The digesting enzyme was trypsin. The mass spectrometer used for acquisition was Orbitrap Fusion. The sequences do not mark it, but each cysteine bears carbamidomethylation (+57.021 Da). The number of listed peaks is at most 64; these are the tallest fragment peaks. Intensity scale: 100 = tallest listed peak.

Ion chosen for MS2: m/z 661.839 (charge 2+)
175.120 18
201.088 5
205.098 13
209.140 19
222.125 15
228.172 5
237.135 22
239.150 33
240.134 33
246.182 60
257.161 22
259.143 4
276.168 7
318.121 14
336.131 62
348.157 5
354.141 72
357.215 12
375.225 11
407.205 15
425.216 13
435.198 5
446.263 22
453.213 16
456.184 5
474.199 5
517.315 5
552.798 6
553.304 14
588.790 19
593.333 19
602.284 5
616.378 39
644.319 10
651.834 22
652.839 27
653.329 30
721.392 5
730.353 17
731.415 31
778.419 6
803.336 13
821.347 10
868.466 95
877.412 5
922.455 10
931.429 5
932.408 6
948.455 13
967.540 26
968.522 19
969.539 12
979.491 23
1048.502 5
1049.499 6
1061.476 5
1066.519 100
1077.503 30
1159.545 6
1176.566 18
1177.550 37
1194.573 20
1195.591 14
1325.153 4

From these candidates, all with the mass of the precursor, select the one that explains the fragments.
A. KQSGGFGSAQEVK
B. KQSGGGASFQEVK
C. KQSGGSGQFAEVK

Final answer: C, KQSGGSGQFAEVK.

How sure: near certain, 99%
Peak assignments:
y11: 1066.519
y2: 246.182
y12-NH3: 1177.550
b2-H2O: 239.150
b2-NH3: 240.134
p-NH3++: 653.329
b11: 1077.503
p-H2O++: 652.839
y10: 979.491
y4: 446.263
b2: 257.161
y12: 1194.573
y5: 593.333
b12++: 588.790
b12: 1176.566
b8: 730.353
b10: 948.455
y3-H2O: 357.215
y3: 375.225
y9: 922.455
y7: 778.419
y11-NH3: 1049.499
b12-NH3: 1159.545
y2-H2O: 228.172
y11-H2O: 1048.502
b9: 877.412
y6: 721.392
b10-NH3: 931.429
FAE internal: 348.157
AE internal: 201.088
b7: 602.284